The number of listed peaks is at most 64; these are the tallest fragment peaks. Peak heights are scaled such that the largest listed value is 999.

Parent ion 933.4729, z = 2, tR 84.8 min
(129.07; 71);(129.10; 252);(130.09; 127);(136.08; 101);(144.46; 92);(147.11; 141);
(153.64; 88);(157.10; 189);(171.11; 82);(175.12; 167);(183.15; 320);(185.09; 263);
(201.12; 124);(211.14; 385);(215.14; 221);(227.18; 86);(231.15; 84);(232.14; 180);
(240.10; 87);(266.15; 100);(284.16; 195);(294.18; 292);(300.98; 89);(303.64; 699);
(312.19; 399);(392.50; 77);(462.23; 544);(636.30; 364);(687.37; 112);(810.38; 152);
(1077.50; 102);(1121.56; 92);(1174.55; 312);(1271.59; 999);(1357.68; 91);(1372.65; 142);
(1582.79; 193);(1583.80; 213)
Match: SPVPLTPPGC[+57.0215]VALDTRAD (probable)
Chemical formula: C80H132N22O27S | Monoisotopic mass: 1864.9353 Da | Explained intensity: 65% | Measured neutral mass: 1864.931 Da
Marked peaks: y(4) 462.23; y(10) 1077.50; y(11) 1174.55; y(12) 1271.59; y(12)^2+ 636.30; y(13) 1372.65; y(15) 1582.79; b(2) 185.09; b(3) 284.16; b(3)-H2O 266.15; a(2) 157.10; internal VA 171.11; internal PL-CO 183.15; internal PL 211.14; internal LT 215.14; internal PVP 294.18; internal PLT 312.19; y(15) 13C 1583.80

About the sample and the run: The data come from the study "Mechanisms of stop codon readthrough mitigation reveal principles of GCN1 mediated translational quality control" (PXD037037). The study's record names Caenorhabditis elegans and Homo sapiens. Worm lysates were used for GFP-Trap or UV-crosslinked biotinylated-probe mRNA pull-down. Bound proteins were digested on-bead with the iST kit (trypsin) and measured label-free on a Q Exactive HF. The protease here was trypsin. Data were collected with HCD fragmentation on Q Exactive HF.